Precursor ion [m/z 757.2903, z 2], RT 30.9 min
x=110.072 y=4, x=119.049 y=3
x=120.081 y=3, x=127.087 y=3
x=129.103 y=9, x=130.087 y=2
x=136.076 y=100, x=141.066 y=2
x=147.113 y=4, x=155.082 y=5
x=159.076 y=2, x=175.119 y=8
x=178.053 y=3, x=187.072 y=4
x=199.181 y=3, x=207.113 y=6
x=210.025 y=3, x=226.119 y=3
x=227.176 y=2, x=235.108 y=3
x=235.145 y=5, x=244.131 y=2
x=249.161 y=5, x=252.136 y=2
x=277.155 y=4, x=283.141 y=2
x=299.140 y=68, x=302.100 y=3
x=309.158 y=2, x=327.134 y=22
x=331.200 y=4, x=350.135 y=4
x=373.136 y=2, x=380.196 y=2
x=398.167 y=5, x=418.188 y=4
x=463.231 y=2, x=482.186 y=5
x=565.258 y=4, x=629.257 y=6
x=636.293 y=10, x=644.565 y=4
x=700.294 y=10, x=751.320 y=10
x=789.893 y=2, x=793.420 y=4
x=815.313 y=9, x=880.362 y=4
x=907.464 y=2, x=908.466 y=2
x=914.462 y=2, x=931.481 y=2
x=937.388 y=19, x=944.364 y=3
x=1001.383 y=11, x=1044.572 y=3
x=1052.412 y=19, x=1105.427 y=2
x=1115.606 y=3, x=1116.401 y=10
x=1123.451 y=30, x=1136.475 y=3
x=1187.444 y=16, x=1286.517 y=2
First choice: YYADGEDAFC[+57.0215]M[+15.9949]R (99%)
Modifications: carbamidomethylation on C10 and oxidation on M11
Chemical formula: C64H88N16O23S2
Explained intensity: 80%
Bond coverage: 9 of 11
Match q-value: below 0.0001
Protein's organism: Gibberella zeae
Order not shown by the fragments: C10-M11
Peak annotations: F immonium 120.081; Y immonium 136.076; internal AD-CO 159.076; y1 175.119; internal AD 187.072; internal YA-CO 207.113; internal YA 235.108; a2 299.140; internal DGE 302.100; b2 327.134; internal YAD 350.135; internal ADGE 373.136; b3 398.167; y3-CH4SO 418.188; y3 482.186; y4-CH4SO 565.258; y4 629.257; y5-CH4SO 636.293; y5 700.294; y6-CH4SO 751.320; y6 815.313; y7-CH4SO 880.362; y8-CH4SO 937.388; y7 944.364; y8 1001.383; y9-CH4SO 1052.412; y9 1116.401; y10-CH4SO 1123.451; y10 1187.444; y11-CH4SO 1286.517

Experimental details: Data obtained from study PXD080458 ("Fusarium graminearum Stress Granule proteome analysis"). Sample from Fusarium graminearum. Conditions of this sample: extract: stress granule-enriched fraction. Proteins were subjected to digestion with trypsin. The data come from Q Exactive.